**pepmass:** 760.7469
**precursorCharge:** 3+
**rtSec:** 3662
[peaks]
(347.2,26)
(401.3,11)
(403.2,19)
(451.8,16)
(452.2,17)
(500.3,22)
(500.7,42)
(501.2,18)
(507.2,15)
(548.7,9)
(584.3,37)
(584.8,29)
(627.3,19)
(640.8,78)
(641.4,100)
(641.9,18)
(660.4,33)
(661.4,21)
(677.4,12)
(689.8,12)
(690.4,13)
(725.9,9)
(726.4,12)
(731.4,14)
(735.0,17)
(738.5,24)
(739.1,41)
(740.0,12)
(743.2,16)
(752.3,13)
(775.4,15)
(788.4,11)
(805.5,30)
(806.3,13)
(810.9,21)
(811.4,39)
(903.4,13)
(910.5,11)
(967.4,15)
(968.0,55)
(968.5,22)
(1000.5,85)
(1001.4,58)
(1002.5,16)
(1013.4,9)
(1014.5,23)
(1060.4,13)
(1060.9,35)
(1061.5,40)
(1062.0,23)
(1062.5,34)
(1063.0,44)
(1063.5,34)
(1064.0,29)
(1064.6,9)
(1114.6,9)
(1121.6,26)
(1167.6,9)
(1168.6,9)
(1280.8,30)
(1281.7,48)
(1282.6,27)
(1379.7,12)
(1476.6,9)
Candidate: [+304.2071]-RSEQPPPALPQDVVDATR
Estimated probability: 0.99
Modifications: a TMTpro tag on the N-terminus | Theoretical neutral mass: 2279.2194 Da | Error: -0.3 ppm | Bond coverage: 9 of 17 | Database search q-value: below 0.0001 | From protein: Phosphoribosylaminoimidazole-succinocarboxamide synthase (purC, A0A291QAU1) | Protein's organism: Streptomyces formicae | Observed mass: 2279.219 Da
Fragment assignments: 347.2 y3 | 660.4 y6 | 775.4 y7 | 903.4 y8 | 1000.5 y9 | 500.7 y9++ | 1281.7 y12 | 738.5 y14++ | 677.4 b3 | 805.5 b4 | 403.2 b4++ | 451.8 b5++ | 500.3 b6++ | 1280.8 b9 | 640.8 b9++ | 811.4 b12++ | 968.0 b15++ | 788.4 b4-NH3 | 689.8 y13++ or b10++ | 1167.6 b8 or y11-NH3 | 806.3 b4 13C | 1001.4 y9 13C | 1282.6 y12 13C

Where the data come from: Organism: Streptomyces formicae. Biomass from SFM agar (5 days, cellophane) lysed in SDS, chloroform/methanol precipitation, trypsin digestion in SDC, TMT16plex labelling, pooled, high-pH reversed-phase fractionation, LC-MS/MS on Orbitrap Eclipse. Digest: trypsin. Acquired on Orbitrap Eclipse with CID. Expect fragment mass errors of up to 0.5 m/z.